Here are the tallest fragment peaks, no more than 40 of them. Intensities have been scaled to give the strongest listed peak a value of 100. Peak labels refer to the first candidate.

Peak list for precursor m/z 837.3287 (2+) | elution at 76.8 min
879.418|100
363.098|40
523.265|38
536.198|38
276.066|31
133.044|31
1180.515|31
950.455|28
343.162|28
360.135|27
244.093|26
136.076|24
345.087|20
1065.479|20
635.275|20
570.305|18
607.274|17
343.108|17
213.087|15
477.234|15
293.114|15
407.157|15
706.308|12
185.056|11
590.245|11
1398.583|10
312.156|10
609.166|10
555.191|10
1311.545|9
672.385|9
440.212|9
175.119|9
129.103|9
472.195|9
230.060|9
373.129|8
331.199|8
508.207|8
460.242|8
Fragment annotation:
y1+	175.119
y5+	523.265
y8+	879.418
y8++	440.212
y9+	950.455
y10+	1065.479
y11+	1180.515
y12+	1311.545
y13+	1398.583
b2+	276.066
b3+	363.098
b5+	609.166
b3-H2O+	345.087
a1+	133.044
Sequence: C[+57.0215]DSMDDAPC[+57.0215]VGGSFR
Certainty: near certain, 99%
Chemical formula: C65H100N20O26S3
Precursor error: +8.9 ppm
Matched intensity: 49%
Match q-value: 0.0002
Neutral mass: 1672.643 Da
Residues the ladder does not order: C1-D2, P8-V10, G11-F14

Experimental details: The sample was sourced from Nematostella vectensis. Recorded for this sample: material: whole polyps (3 females pooled); strain: North Carolina population; treatment: control (20 °C, normal conditions). Digestion of the proteins employed trypsin. Measured on Q Exactive (HCD).